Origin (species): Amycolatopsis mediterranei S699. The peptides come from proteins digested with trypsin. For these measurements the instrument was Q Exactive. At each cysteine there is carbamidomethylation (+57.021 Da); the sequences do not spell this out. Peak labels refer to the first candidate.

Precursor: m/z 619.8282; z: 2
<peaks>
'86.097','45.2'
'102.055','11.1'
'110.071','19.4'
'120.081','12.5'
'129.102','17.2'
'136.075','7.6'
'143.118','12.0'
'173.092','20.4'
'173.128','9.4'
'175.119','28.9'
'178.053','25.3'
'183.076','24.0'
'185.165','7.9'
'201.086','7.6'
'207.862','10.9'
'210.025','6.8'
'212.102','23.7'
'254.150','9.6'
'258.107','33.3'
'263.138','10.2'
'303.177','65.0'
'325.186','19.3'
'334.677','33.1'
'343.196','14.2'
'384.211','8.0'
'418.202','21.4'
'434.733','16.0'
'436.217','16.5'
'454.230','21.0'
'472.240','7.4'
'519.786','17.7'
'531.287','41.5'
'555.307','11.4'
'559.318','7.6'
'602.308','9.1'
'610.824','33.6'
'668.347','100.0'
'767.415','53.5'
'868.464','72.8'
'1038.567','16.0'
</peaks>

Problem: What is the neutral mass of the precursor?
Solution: With 1.00728 as the proton mass, (m/z − 1.00728) × 2 = 1237.642 Da.

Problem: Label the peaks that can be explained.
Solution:
ion	m/z
y1	175.119
y3	303.177
y4	418.202
y5	531.287
y6	668.347
y6(2+)	334.677
y7	767.415
y7(2+)	384.211
y8	868.464
y8(2+)	434.733
y10	1038.567
y10(2+)	519.786
y11(2+)	555.307
b2	201.086
b3	258.107
b5	472.240
b2-H2O	183.076
b5-H2O	454.230
a1	102.055
a2	173.092
p-H2O(2+)	610.824
internal AGLT	343.196
immonium L/I	86.097
immonium H	110.071

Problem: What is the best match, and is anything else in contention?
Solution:
* EAGLTVHLDGAR (high)